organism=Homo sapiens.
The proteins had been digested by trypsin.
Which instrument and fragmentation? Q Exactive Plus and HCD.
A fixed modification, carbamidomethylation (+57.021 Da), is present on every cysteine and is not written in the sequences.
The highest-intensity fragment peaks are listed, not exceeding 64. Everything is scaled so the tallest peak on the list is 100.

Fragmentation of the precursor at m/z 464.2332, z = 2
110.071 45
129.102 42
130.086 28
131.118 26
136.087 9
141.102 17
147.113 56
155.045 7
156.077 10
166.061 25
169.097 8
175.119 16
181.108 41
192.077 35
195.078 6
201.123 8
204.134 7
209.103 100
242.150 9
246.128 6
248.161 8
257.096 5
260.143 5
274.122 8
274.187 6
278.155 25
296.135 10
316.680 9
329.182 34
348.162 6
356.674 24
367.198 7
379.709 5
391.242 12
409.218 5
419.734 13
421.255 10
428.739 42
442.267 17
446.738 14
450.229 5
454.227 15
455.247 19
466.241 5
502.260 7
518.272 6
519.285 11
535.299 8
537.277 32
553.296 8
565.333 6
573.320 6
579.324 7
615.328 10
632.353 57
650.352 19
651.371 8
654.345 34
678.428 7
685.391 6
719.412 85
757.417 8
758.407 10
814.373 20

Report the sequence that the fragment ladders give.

Precursor at m/z 464.2332 and 2+, hence neutral mass 926.452 Da.

Series: y; read from: C-terminus; start: water plus a proton (19.018):
y1 147.113: +128.095 = K
y2 204.134: +57.021 = G
y3 367.198: +163.064 = Y
y4 454.227: +87.029 = S
y5 553.296: +99.069 = V
y6 654.345: +101.049 = T
y7 814.373: +160.028 = C(+57.02)
Gap between the last y ion and the whole peptide (MH+): 113.09 = L/I

The peptide in the match is LCTVSYGK, at 926.453 Da by calculation. The mass differences alone cannot distinguish L from I.

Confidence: 99%
Fragment matches: {"y1-H2O": 129.102, "y1-NH3": 130.086, "y1": 147.113, "y2": 204.134, "a2": 246.128, "b2": 274.122, "y3": 367.198, "y4": 454.227, "y5": 553.296, "y6": 654.345, "y7": 814.373}